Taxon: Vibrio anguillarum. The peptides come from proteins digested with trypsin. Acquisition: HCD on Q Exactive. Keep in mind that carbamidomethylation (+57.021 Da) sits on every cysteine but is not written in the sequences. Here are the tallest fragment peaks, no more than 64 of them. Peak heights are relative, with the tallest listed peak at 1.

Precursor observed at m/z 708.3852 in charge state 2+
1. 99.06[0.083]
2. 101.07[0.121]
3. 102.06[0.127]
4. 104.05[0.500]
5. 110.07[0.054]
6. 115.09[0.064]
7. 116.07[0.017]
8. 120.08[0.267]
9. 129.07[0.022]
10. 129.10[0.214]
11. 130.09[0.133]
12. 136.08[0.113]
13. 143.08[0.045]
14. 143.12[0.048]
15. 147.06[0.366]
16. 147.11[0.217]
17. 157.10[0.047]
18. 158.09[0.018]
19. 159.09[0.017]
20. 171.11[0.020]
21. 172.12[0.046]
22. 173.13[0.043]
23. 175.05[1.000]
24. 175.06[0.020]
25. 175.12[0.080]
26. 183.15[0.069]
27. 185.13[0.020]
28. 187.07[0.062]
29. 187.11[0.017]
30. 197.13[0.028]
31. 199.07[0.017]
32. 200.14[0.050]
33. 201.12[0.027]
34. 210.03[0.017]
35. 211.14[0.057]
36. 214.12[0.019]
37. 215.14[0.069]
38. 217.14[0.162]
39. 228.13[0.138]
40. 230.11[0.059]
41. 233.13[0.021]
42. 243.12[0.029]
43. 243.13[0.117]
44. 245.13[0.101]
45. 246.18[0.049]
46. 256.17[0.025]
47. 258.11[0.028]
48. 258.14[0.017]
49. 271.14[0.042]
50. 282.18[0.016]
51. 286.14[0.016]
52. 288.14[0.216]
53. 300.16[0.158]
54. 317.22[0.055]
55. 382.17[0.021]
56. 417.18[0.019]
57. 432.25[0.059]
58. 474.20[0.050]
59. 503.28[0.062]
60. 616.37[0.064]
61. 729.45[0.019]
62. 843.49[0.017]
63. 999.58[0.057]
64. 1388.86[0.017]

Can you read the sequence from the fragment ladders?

Precursor m/z 708.3852 at 2+ works out to 1414.756 Da neutral mass.

y series, read from the C-terminus, beginning at water plus a proton (19.018):
y1 147.11: +128.09 = K
y2 246.18: +99.07 = V
y3 317.22: +71.04 = A
y4 432.25: +115.03 = D
y5 503.28: +71.03 = A
y6 616.37: +113.09 = L/I
y7 729.45: +113.08 = L/I
y8 843.49: +114.04 = N
y(n) 999.58: +156.09 = a gap (could be R, or G + V, in either order)
From the final y ion to the full peptide (MH+): 416.18 = a gap that this step does not resolve

b series, read from the N-terminus, beginning at a proton (1.007):
b(n) 175.05: +174.04 = a gap that this step does not resolve
b(n) 288.14: +113.09 = L/I
b(n) 417.18: +129.04 = E
b(n) 474.20: +57.02 = G

Given the precursor mass, the b ion at 474.20 and the y ion at 843.49 break bonds that are 99.08 apart: V

Partial sequence: {174.04}LEGVNLLADAVK. L stands for leucine or isoleucine, which have the same mass.

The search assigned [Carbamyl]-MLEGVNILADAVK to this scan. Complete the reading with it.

Gap 174.04 -> [Carbamyl]-M (174.046)
Whole peptide: calculated 1414.749 Da, measured 1414.756.

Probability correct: 0.90
Fragment annotation: 175.05 b1; 104.05 immonium M; 147.06 a1; 147.11 y1; 288.14 b2; 129.10 y1-H2O; 300.16 LEG internal; 228.13 NI internal; 130.09 y1-NH3; 102.06 immonium E; 243.13 LE internal; 215.14 LE-CO internal; 616.37 y6; 503.28 y5; 187.07 EG internal; 432.25 y4; 999.58 y10; 317.22 y3; 200.14 NI-CO internal; 474.20 b4; 246.18 y2; 143.12 AV-CO internal; 157.10 GV internal; 271.14 GVN internal; 258.11 ADA internal; 171.11 AV internal; 185.13 LA internal; 729.45 y7; 417.18 b3; 214.12 VN internal; 843.49 y8; 286.14 EGV internal